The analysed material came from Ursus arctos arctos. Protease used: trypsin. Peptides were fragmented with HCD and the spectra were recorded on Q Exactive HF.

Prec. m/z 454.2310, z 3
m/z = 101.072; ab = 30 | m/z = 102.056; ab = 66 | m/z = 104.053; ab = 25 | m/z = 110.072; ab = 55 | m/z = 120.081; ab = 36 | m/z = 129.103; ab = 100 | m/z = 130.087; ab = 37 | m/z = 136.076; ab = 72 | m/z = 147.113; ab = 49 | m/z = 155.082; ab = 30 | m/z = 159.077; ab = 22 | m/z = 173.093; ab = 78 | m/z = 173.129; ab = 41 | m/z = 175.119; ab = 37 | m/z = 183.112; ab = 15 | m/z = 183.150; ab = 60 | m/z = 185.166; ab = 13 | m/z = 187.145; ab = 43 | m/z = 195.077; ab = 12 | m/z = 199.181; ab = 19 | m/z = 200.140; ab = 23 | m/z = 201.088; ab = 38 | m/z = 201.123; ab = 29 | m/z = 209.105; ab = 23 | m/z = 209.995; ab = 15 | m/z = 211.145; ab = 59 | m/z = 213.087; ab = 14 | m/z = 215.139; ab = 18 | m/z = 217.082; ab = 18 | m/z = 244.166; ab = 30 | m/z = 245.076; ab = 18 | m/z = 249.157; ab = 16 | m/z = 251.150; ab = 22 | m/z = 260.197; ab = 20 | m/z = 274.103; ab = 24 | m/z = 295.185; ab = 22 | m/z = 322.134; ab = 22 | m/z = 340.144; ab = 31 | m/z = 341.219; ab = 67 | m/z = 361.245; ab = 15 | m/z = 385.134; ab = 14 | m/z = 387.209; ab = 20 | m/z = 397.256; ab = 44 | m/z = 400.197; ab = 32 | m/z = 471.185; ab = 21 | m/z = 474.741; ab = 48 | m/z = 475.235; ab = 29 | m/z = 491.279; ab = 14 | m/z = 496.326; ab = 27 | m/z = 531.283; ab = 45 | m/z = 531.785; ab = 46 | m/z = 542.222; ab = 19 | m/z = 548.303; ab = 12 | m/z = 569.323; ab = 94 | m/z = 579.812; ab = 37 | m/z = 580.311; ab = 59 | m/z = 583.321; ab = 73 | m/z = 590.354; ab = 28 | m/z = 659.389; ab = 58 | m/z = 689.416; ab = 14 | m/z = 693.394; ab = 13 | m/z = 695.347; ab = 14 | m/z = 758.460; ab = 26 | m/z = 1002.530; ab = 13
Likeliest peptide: AETGDEVYVHLK
Estimated confidence: 0.99
Molecular formula: C60H93N15O21 | Calculated monoisotopic mass: 1359.6670 Da | Bond coverage: 8 of 11 | Measured neutral mass: 1359.671 Da | Order not shown by the fragments: A1-E2, T3-G4, D5-E6
Matched peaks:
immonium E	102.056
immonium H	110.072
y1-H2O	129.103
y1-NH3	130.087
immonium Y	136.076
y1	147.113
a2	173.093
b2	201.088
y2	260.197
int TGD	274.103
y3	397.256
int YVH	400.197
y4	496.326
y5	659.389
y6	758.460
y8	1002.530